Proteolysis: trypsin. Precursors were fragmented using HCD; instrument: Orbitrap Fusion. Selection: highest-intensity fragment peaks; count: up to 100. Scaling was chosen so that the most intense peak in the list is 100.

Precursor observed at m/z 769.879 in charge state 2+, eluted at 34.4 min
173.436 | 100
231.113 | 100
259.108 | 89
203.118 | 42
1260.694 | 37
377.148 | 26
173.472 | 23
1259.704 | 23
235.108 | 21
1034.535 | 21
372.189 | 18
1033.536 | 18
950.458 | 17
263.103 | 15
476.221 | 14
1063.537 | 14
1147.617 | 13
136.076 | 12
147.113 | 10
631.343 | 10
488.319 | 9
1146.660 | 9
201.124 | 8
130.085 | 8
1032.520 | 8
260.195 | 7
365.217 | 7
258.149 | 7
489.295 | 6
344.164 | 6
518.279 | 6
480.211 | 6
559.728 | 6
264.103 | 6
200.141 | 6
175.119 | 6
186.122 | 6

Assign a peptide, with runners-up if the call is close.
1. DFNVIGFDLNQEK | 0.99

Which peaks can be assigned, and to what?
{"y1-17": 130.09, "y1": 147.11, "a2": 235.11, "y2-18": 258.15, "b2": 263.10, "b3": 377.15, "b4": 476.22, "y5": 631.34, "y8": 950.46, "y9": 1063.54}

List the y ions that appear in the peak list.
y1, y5, y8 and y9.

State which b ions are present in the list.
b2, b3 and b4.

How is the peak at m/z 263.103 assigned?
Identity of m/z 263.103: b2 - the first 2 residues (DF), charge 1+.

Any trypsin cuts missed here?
Missed sites: 0.